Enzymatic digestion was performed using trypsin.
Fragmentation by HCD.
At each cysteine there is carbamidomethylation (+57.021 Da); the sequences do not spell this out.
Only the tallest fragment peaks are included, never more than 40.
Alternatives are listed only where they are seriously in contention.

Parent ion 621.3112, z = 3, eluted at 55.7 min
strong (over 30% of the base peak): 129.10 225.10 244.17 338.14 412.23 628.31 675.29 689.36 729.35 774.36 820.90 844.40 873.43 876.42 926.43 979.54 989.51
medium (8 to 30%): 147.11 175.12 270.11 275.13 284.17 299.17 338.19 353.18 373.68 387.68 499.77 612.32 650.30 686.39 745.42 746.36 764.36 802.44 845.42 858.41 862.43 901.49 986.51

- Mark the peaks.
    147.11 y1 +K
  284.17 y2 +H
  412.23 y4 +GA
  628.31 y6 +TD
  729.35 y7 +T
  876.42 y8 +F
  989.51 y9 +L
  275.13 b2 +HH
  675.29 b6
  338.14 b6 2+
  774.36 b7 +V
  387.68 b7 2+
  873.43 b8 +V
  986.51 b9 +L
  858.41 b16 2+
  129.10 y1-H2O
  338.19 y3-NH3
  746.36 a7

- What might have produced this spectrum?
  HHLGDDVVLFTTDGAHK, probability 0.99

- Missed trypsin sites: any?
  None were missed.